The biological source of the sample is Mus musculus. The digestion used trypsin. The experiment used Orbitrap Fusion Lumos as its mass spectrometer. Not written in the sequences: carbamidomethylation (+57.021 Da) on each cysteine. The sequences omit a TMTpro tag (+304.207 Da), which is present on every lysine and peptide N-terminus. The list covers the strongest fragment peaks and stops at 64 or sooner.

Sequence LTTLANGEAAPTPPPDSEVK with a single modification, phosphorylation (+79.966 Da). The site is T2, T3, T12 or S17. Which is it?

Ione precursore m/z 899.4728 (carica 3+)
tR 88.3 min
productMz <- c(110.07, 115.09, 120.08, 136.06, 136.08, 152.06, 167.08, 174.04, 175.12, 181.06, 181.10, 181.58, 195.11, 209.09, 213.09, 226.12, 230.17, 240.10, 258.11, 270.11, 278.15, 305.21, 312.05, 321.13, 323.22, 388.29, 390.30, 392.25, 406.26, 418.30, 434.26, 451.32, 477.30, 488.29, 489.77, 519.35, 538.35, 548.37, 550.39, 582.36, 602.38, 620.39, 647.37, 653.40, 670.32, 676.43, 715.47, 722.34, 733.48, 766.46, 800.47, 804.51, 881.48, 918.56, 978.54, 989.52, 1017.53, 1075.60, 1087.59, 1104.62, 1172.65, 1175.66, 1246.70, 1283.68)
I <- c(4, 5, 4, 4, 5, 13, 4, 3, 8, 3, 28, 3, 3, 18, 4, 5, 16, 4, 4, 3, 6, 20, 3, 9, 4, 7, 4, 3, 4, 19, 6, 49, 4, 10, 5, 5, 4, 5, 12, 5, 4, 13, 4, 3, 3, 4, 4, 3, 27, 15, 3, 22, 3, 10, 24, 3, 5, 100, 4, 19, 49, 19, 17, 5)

Localized to T12: LTTLANGEAAPT[+79.9663]PPPDSEVK. Ion evidence (y6 at 978.54, y7 at 1075.60 and y8 at 1172.65) fits T12, not S17. T12 accounts for b4 at 733.48, b5 at 804.51 and b9 at 1175.66, which T3 cannot do. There is a fit between b4 at 733.48, b5 at 804.51 and b9 at 1175.66 and T12, and none between b4 at 733.48, b5 at 804.51 and b9 at 1175.66 and T2.

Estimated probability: 99%
Fragment ions: 451.32 is y1 | 550.39 is y2 | 766.46 is y4 | 881.48 is y5 | 978.54 is y6 | 489.77 is y6^2+ | 1075.60 is y7 | 1172.65 is y8 | 418.30 is b1 | 519.35 is b2 | 620.39 is b3 | 733.48 is b4 | 804.51 is b5 | 918.56 is b6 | 1104.62 is b8 | 1175.66 is b9 | 1246.70 is b10 | 602.38 is b3-18 | 715.47 is b4-18 | 1087.59 is b8-17 | 390.30 is a1 | 195.11 is internal-PP | 213.09 is internal-PD | 240.10 is internal-GEA-18 | 258.11 is internal-GEA | 305.21 is whole tag